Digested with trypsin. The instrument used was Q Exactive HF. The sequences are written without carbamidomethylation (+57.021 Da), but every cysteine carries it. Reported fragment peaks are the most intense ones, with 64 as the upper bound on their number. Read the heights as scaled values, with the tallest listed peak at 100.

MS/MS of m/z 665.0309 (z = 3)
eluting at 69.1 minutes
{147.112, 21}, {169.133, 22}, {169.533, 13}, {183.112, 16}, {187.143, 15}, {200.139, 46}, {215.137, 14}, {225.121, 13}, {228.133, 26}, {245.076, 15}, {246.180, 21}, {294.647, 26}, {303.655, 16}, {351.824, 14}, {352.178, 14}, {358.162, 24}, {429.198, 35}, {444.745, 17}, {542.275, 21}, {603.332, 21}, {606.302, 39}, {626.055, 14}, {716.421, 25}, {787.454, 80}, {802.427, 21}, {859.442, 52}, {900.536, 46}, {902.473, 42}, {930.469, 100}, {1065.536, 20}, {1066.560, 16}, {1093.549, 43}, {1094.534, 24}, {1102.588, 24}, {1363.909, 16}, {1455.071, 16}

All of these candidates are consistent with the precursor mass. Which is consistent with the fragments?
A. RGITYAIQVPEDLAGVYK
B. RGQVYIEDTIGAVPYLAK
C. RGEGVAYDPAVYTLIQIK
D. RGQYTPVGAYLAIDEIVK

RGQYTPVGAYLAIDEIVK, labeled D. Matched fragment ions of the b and y series: 1 for A, 1 for B, 1 for C and 13 for D.

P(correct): 99%
Explained peaks:
- b9, 930.469
- y7, 787.454
- b8, 859.442
- y8, 900.536
- b10, 1093.549
- b5, 606.302
- int(AIDE), 429.198
- int(VGA), 228.133
- b5-H2O 2+, 294.647
- y6, 716.421
- int(IDE), 358.162
- y2, 246.180
- y1, 147.112
- b7, 802.427
- y5, 603.332
- b5 2+, 303.655
- int(DE), 245.076
- b6 2+, 352.178